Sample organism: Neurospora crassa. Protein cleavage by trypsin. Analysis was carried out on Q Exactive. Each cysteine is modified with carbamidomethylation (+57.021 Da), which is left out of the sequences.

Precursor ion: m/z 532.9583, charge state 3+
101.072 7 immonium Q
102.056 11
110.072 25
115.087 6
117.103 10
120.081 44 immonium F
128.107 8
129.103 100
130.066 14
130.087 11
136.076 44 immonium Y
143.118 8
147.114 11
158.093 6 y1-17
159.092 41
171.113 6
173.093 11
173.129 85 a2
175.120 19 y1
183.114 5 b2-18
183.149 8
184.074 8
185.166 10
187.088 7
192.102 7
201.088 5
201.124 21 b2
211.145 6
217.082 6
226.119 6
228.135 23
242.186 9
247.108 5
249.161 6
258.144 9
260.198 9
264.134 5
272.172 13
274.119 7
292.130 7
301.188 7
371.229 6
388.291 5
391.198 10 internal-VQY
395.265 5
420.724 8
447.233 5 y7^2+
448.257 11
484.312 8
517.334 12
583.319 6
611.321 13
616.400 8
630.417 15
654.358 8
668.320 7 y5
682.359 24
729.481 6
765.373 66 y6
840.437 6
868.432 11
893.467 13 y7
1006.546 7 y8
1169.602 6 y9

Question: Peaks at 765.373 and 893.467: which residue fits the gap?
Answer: Here the gap is 128.094, a match for lysine (K) with its residue mass of 128.095.

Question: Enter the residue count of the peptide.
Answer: The peptide has 13 residues.

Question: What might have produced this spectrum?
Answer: SIVQYLKPFSCVR (99%)